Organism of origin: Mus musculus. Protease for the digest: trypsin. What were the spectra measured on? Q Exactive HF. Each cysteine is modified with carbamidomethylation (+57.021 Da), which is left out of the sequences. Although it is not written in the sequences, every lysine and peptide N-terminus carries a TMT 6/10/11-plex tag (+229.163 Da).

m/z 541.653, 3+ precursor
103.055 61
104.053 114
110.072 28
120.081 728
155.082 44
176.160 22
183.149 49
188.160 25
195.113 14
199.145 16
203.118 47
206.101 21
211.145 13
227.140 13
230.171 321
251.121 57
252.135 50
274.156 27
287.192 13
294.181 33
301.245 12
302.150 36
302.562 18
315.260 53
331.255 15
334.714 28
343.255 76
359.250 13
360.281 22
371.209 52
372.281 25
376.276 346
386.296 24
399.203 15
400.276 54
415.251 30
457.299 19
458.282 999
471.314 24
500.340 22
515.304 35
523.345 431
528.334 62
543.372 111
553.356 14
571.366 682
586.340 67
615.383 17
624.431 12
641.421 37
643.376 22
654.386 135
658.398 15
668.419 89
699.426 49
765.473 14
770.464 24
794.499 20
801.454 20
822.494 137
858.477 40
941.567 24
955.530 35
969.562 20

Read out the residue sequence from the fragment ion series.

The precursor is at m/z 541.653, its charge is 3+, and its neutral mass is 1621.937 Da.

y-ion ladder, read starting at the C-terminus, from H2O plus a proton (19.018):
y1 376.276: +357.258 = K(+229.16)
y2 523.345: +147.069 = F
y3 654.386: +131.041 = M
y4 801.454: +147.068 = F
y5 858.477: +57.023 = G
y6 955.530: +97.053 = P
Delta mass, final y ion to intact peptide (MH+): 667.41 = unidentified residues

b series read N-terminus first; origin at a proton (1.007):
b1 343.255: +342.248 = L/I with the terminal +229.16
b2 458.282: +115.027 = D
b3 571.366: +113.084 = L/I
b4 668.419: +97.053 = P
b5 765.473: +97.054 = P
b6 822.494: +57.021 = G
b7 969.562: +147.068 = F
(MH+ - H2O) less the final b ion: 635.37 = unidentified residues

This spectrum was matched to LDLPPGFMFK, which has a computed mass of 1621.931 Da. Caveat: nothing in these steps tells L from I.

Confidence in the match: 0.99
Peak annotations:
M immonium: 104.053
F immonium: 120.081
internal PG: 155.082
internal LP-CO: 183.149
internal PP: 195.113
internal LP: 211.145
intact tag: 230.171
internal PPG: 252.135
internal PGF: 302.150
a1: 315.260
b1: 343.255
y1-NH3: 359.250
y1: 376.276
internal PPGF: 399.203
b2: 458.282
y2: 523.345
a3: 543.372
b3-H2O: 553.356
b3: 571.366
y3: 654.386
b4: 668.419
b5: 765.473
a6: 794.499
y4: 801.454
b6: 822.494
y5: 858.477
a7: 941.567
y6: 955.530
b7: 969.562